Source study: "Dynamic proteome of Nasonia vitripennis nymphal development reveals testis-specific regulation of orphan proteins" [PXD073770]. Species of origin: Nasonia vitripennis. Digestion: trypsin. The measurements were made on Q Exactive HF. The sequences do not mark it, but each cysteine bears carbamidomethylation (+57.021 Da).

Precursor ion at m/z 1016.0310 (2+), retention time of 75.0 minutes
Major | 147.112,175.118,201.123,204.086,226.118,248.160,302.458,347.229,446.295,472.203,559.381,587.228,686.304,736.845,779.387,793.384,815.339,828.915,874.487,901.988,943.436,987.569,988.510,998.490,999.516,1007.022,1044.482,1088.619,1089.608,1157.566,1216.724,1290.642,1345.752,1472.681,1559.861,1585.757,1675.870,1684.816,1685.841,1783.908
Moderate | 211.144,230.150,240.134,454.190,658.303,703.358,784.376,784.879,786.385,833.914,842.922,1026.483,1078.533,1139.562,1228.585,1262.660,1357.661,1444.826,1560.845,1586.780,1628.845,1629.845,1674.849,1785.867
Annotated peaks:
mz,ion
147.112,y1
201.123,int(VT)
230.150,y2-H2O
248.160,y2
347.229,y3
446.295,y4
454.190,b4-H2O
472.203,b4
559.381,y5
587.228,b5
658.303,a6
686.304,b6
736.845,b13++
784.376,b14-H2O++
784.879,b14-NH3++
793.384,b14++
815.339,b7
833.914,b15-H2O++
842.922,b15++
874.487,y8
901.988,y16++
943.436,b8
987.569,y9
1007.022,precursor-H2O++
1026.483,b9-H2O
1044.482,b9
1088.619,y10
1139.562,b10-H2O
1157.566,b10
1216.724,y11
1228.585,b11
1345.752,y12
1357.661,b12
1444.826,y13
1472.681,b13
1559.861,y14
1585.757,b14
1684.816,b15
1783.908,b16
First choice: (+42.01)-ADKDDVEKTIAEDLVVTK
Certainty: secure
PTMs: acetylation on the N-terminus
Chemical formula: C87H147N21O34
Share of listed intensity explained: 72%
Backbone bonds with an ion: 15 of 17
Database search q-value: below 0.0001